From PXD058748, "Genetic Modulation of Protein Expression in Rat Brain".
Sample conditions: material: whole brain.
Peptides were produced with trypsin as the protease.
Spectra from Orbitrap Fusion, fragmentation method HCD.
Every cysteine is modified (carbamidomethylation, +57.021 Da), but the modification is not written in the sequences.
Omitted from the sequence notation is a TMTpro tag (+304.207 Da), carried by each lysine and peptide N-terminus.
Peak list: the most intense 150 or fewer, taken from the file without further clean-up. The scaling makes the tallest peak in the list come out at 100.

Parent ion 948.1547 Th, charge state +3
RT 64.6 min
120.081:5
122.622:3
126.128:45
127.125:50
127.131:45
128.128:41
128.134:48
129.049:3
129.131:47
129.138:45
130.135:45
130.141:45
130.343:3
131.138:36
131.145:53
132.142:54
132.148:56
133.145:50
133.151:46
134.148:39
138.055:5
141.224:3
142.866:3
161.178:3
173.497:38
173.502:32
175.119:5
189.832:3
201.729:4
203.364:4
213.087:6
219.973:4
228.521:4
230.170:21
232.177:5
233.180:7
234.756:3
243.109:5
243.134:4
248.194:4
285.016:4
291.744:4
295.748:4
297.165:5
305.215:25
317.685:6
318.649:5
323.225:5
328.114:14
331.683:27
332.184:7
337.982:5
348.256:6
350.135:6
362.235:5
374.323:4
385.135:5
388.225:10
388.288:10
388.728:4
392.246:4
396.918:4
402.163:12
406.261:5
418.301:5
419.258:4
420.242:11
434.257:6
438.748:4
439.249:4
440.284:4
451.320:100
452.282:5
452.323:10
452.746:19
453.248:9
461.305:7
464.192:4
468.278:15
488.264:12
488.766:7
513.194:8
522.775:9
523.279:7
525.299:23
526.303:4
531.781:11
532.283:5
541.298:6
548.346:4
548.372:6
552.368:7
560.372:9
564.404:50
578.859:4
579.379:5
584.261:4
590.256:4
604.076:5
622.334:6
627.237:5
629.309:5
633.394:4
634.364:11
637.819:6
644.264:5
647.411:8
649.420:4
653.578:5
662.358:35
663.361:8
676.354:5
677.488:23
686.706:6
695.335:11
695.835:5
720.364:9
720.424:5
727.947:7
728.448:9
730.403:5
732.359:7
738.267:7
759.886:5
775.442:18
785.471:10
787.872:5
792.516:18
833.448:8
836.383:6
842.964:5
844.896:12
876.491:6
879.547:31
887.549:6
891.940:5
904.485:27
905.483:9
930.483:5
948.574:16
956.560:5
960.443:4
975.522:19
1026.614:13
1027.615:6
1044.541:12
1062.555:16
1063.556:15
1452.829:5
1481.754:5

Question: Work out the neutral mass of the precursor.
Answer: 2841.442 Da. Working: subtract the proton mass 1.00728 from the m/z, then multiply by 3.

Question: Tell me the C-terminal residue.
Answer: It is lysine (K).

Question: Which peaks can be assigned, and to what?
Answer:
451.320,y1
564.404,y2
677.488,y3
792.516,y4
879.547,y5
1026.614,y6
468.278,b1
525.299,b2
662.358,b3
331.683,b3^2
775.442,b4
388.225,b4^2
904.485,b5
452.746,b5^2
975.522,b6
488.264,b6^2
1062.555,b7
531.781,b7^2
637.819,b9^2
695.335,b10^2
787.872,b12^2
844.896,b13^2
1044.541,b7-H2O
522.775,b7-H2O^2
836.383,b13-NH3^2
634.364,a3
876.491,a5
213.087,PD internal
243.109,QN internal
243.134,LE internal
328.114,PDD internal
350.135,FSD internal
385.135,PDDG internal
513.194,PDDGQ internal
627.237,PDDGQN internal
120.081,F immonium
305.215,tag ion
126.128,reporter
127.125,reporter
127.131,reporter
128.128,reporter
128.134,reporter
129.131,reporter
129.138,reporter
130.135,reporter
130.141,reporter
131.138,reporter
131.145,reporter
132.142,reporter
132.148,reporter
133.145,reporter
133.151,reporter
134.148,reporter
332.184,b3^2 13C
388.728,b4^2 13C
452.323,y1 13C
453.248,b5^2 13C
488.766,b6^2 13C
523.279,b7-H2O^2 13C
526.303,b2 13C
532.283,b7^2 13C
663.361,b3 13C
695.835,b10^2 13C
905.483,b5 13C
1027.615,y6 13C
1063.556,b7 13C

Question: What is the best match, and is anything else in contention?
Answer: YGHLEASPDDGQNQFSDIIK (0.99)

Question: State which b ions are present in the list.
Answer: b1, b2, b3, b4, b5, b6, b7, b9, b10, b12 and b13.

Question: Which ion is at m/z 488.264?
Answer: The signal at m/z 488.264 corresponds to b6^2, namely the first 6 residues (YGHLEA), charge 2+.

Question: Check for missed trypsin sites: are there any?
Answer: No missed sites.

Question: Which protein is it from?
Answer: Utrophin (Utrn, G3V7L1), residues 4 to 23.